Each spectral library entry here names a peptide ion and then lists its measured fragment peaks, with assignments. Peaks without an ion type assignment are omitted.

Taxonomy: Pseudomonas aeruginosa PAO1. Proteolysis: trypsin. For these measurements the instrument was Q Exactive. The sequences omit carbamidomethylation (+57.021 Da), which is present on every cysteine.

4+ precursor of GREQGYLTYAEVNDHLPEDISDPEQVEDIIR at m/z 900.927
175.118:44 [y1]
199.107:44 [int PE-CO]
227.102:46 [int PE]
342.129:17 [int PED]
355.160:46 [int PEQ]
401.287:24 [y3]
427.738:20 [y7-H2O^2+]
516.309:40 [y4]
549.794:90 [y9^2+]
607.301:15 [y10^2+]
645.355:87 [y5]
744.426:58 [y6]
804.389:23 [b7]
855.449:23 [y7-NH3]
867.396:49 [b15^2+]
872.482:64 [y7]
905.457:20 [b8]
923.945:28 [b16^2+]
924.442:47 [b16^2+ isotope]
1001.523:25 [y8]
1094.487:21 [b19^2+]
1098.568:97 [y9]
1243.564:23 [b22-NH3^2+]
1252.053:100 [b22^2+]
1268.589:21 [b11]
1300.646:23 [y11]
1596.697:23 [b14]
1846.852:23 [b16]
Conf.: probable, 90%